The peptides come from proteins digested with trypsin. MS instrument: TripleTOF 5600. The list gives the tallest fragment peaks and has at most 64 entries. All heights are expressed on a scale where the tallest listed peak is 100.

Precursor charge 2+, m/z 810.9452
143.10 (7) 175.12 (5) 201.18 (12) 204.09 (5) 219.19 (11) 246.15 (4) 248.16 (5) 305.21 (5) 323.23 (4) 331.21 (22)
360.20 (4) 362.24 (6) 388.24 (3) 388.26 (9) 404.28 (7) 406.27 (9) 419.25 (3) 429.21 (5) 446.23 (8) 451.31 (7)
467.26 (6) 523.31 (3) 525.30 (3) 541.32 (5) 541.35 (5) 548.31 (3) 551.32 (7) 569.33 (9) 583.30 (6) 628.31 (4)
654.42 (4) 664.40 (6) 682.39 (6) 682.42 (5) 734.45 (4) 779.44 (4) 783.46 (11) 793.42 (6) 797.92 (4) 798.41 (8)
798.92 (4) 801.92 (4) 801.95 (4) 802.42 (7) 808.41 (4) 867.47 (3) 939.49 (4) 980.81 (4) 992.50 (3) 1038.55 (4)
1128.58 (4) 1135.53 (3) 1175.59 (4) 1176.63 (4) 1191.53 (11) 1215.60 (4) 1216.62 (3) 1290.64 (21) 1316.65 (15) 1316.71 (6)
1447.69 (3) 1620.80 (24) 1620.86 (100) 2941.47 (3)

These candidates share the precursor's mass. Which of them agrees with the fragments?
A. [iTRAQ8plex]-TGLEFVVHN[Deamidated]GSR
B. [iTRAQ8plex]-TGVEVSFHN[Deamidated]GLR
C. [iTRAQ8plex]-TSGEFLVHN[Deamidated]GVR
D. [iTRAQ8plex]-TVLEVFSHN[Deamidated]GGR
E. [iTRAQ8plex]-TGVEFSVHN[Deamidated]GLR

[iTRAQ8plex]-TSGEFLVHN[Deamidated]GVR, choice C.

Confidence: near certain
Peaks accounted for:
1620.86	parent
331.21	y3
1290.64	b9
406.27	b1
446.23	y4
802.42	parent-17^2
583.30	y5
175.12	y1
429.21	y4-17
1215.60	y11
1128.58	y10
808.41	b5-18
801.92	parent-18^2